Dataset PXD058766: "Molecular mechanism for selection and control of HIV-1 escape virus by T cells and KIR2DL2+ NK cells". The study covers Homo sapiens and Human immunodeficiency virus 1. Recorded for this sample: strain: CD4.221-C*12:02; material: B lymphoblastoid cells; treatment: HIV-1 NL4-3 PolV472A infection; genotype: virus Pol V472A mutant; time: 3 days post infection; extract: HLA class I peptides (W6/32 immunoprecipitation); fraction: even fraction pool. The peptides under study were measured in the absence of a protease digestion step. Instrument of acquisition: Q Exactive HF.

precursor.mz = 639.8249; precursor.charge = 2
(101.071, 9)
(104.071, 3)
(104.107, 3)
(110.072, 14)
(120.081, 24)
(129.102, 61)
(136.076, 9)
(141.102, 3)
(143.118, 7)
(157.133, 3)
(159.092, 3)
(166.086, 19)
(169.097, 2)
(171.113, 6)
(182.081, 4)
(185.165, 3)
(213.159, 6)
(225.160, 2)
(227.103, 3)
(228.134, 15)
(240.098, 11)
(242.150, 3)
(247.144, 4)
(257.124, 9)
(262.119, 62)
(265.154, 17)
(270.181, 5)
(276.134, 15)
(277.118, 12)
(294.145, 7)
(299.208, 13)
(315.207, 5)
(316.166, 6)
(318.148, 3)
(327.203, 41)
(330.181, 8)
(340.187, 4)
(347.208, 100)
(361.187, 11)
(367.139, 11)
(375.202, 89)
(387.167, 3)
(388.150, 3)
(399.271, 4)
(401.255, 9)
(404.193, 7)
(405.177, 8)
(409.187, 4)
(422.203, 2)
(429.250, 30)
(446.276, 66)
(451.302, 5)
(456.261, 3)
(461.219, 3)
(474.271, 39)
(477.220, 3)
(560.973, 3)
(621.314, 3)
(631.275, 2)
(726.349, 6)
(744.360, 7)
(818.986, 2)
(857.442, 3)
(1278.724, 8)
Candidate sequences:
1) VAM[+15.9949]SPELIQQF (confidence 0.90)
Modifications: oxidation on M3 | Elemental formula: C57H91N13O18S | Calculated monoisotopic mass: 1277.6326 Da | Mass error: +2.1 ppm | Explained intensity: 17% | Bond coverage: 8 of 10 | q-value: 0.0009 | Observed mass: 1277.635 Da | Order not shown by the fragments: V1-A2, P5-E6
Fragment assignments: 101.071 [Imm-Q], 120.081 [Imm-F], 143.118 [a(2)], 166.086 [y(1)], 171.113 [b(2)], 276.134 [y(2)-H2O], 277.118 [y(2)-NH3], 294.145 [y(2)], 318.148 [b(3)], 387.167 [b(4)-H2O], 404.193 [y(3)-H2O], 405.177 [b(4)], 422.203 [y(3)], 631.275 [b(6)], 726.349 [b(7)-H2O], 744.360 [b(7)], 857.442 [b(8)]